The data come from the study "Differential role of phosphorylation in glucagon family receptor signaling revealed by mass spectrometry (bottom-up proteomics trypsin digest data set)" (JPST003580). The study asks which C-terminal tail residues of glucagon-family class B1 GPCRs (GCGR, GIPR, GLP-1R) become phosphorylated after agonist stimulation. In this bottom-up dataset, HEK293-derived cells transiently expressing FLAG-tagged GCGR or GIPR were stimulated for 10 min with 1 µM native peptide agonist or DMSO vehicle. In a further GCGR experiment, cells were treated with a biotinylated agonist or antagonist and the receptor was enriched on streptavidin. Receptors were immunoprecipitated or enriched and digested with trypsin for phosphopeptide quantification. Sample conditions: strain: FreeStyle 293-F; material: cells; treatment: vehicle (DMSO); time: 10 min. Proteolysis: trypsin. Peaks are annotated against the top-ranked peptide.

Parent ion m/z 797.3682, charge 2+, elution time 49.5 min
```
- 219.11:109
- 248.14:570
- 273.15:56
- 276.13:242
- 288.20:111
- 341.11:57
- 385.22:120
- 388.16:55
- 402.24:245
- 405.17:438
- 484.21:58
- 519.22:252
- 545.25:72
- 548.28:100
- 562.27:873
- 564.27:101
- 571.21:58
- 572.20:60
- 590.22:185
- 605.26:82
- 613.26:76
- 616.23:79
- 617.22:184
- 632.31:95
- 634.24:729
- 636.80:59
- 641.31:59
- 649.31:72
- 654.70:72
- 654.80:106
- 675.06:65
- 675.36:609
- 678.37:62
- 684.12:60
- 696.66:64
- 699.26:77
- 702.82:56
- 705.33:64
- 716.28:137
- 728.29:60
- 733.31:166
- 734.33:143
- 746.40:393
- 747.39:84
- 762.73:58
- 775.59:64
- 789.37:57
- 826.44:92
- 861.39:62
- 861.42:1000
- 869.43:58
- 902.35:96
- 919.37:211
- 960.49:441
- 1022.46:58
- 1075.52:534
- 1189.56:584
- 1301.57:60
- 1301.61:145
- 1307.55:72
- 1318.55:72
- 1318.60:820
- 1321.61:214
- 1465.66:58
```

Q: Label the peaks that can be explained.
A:
- 288.20: y2
- 402.24: y3
- 562.27: y4
- 675.36: y5
- 746.40: y6
- 861.42: y7
- 960.49: y8
- 1075.52: y9
- 1189.56: y10
- 1318.60: y11
- 1465.66: y12
- 276.13: b2
- 405.17: b3
- 519.22: b4
- 634.24: b5
- 733.31: b6
- 919.37: b8
- 385.22: y3-17
- 545.25: y4-17
- 1301.57: y11-17
- 616.23: b5-18
- 617.22: b5-17
- 716.28: b6-17
- 902.35: b8-17
- 248.14: a2
- 388.16: int(LC[+57.0215]N)

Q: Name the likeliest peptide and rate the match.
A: {"[+57.0215]-AFENDVDALC[+57.0215]NLR": "85%", "something else": "15%"}